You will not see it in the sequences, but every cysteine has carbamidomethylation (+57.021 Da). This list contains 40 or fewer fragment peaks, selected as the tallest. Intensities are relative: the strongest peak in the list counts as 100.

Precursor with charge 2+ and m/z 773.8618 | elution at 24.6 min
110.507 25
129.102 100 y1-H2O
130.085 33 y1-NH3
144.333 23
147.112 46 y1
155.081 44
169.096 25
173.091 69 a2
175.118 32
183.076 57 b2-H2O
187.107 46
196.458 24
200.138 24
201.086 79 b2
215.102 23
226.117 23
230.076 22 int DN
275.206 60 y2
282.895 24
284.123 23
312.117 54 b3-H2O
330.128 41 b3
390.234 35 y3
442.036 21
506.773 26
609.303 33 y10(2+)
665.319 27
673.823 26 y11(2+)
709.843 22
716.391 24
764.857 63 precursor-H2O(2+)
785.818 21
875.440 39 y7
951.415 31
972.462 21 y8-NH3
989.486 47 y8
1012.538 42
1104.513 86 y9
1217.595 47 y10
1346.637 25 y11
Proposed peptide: EAELDNNEELDKK
ID confidence: 99%
Modified residues: none | Matched intensity: 64% | Bonds covered: 8 of 12 | Protein match: Lissencephaly-1 homolog (pafah1b1, A0A671X6F5)

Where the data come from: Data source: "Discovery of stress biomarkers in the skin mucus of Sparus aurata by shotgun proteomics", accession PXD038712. The sample was obtained from Sparus aurata. Digestion: trypsin. Measurements were performed with Q Exactive as the instrument.